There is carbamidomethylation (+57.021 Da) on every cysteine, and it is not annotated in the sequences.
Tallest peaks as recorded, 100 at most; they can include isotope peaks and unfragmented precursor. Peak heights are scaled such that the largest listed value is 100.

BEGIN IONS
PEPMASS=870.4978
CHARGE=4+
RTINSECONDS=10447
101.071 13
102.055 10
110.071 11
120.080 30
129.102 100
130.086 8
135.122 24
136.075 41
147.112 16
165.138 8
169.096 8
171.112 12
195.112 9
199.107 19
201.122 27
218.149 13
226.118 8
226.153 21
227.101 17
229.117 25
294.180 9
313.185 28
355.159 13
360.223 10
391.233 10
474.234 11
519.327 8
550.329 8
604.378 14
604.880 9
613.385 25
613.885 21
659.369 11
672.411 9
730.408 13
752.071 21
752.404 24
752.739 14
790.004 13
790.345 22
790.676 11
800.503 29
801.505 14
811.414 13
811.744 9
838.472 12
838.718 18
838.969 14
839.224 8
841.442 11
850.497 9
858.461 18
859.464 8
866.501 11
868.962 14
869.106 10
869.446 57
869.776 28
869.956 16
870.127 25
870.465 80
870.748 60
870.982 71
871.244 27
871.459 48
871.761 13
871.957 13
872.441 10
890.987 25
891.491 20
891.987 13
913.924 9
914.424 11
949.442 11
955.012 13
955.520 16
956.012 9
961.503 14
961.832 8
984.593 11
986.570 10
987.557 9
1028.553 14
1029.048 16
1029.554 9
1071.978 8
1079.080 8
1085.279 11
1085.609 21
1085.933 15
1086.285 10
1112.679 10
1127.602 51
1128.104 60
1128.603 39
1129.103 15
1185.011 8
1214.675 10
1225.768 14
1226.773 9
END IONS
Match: KPPPVPALPSKLPTFGAPEQLVDLKQAGLEAAAK, 0.99
Molecular formula: C161H264N40O45; Theoretical neutral mass: 3477.9599 Da; Precursor error: +0.6 ppm; Measured neutral mass: 3477.962 Da
Fragment ions: 147.112 is y1+, 218.149 is y2+, 360.223 is y4+, 659.369 is y7+, 730.408 is y8+, 858.461 is y9+, 986.570 is y10+, 550.329 is y11++, 1214.675 is y12+, 890.987 is y17++, 955.012 is y19++, 1028.553 is y20++, 1079.080 is y21++, 1127.602 is y22++, 752.071 is y22+++, 987.557 is y29+++, 1085.279 is y32+++, 838.472 is y33++++, 226.153 is b2+, 519.327 is b5+, 800.503 is b8+, 984.593 is b10+, 1112.679 is b11+, 1225.768 is b12+, 613.385 is b12++, 129.102 is y1-H2O+, 130.086 is y1-NH3+, 201.122 is y2-NH3+, 841.442 is y9-NH3+, 604.378 is b12-H2O++, 169.096 is int(PA), 171.112 is int(GL), 195.112 is int(PP), 199.107 is int(PT), 226.118 is int(GAP), 227.101 is int(PE), 229.117 is int(DL), 294.180 is int(PPV), 313.185 is int(PSK), 355.159 is int(PEQ), 391.233 is int(PPPV), 474.234 is int(PTFGA), 101.071 is immonium Q, 102.055 is immonium E, 120.080 is immonium F, 604.880 is b12-H2O++ isotope, 613.885 is b12++ isotope, 752.404 is y22+++ isotope, 752.739 is y22+++ 2nd isotope, 801.505 is b8+ isotope, 838.718 is y33++++ isotope, 838.969 is y33++++ 2nd isotope, 839.224 is y33++++ 3rd isotope, 859.464 is y9+ isotope, 891.491 is y17++ isotope, 891.987 is y17++ 2nd isotope, 955.520 is y19++ isotope, 1029.048 is y20++ isotope, 1029.554 is y20++ 2nd isotope, 1085.609 is y32+++ isotope, 1128.104 is y22++ isotope, 1128.603 is y22++ 2nd isotope, 1129.103 is y22++ 3rd isotope, 1226.773 is b12+ isotope

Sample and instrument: The biological material was derived from Homo sapiens. The protease used was trypsin. Fragmentation used: HCD.